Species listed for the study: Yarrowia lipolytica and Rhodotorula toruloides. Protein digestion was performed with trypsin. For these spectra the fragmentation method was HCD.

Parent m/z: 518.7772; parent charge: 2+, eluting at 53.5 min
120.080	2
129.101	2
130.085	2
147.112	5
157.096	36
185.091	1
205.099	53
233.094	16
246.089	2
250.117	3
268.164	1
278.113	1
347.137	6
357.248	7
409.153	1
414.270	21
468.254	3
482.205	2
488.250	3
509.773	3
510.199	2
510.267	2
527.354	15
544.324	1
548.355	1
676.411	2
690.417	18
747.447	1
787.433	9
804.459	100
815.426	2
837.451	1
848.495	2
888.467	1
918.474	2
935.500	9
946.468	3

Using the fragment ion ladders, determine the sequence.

At charge 2+, a precursor m/z of 518.7772 gives a neutral mass of 1035.540 Da.

y series, C-terminal end first, starting from the mass of water plus a proton (19.018):
y1 147.112: +128.094 = K
y3 357.248: +210.136 = a gap that could be L/I + P
y4 414.270: +57.022 = G
y5 527.354: +113.084 = L/I
y6 690.417: +163.063 = Y
y7 804.459: +114.042 = N
y8 935.500: +131.041 = M
MH+ - last y ion: 101.05 = T

The b ions, taken from the N-terminus, build up from a proton (1.007):
b2 233.094: +232.087 = a gap that could be M + T
b3 347.137: +114.043 = N
b4 510.199: +163.062 = Y

From these steps alone: TMNYLG<gap 210.136>K. Any L could be I.

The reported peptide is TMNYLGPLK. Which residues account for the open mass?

210.136 = PL (calculated 210.137)
Whole peptide: calculated 1035.542 Da, measured 1035.540.

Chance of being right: 99%
Peaks accounted for:
147.112 y1
357.248 y3
414.270 y4
527.354 y5
690.417 y6
804.459 y7
935.500 y8
468.254 y8²⁺
233.094 b2
347.137 b3
510.199 b4
129.101 y1-H2O
130.085 y1-NH3
787.433 y7-NH3
918.474 y8-NH3
205.099 a2
482.205 a4
509.773 precursor-H2O²⁺
510.267 precursor-NH3²⁺
246.089 int. MN
250.117 int. NY-CO
268.164 int. LGP
278.113 int. NY
409.153 int. MNY
Probably mixed in: STTAQFLLR [z=2] - y4 548.355, y5 676.411, y6 747.447, y7 848.495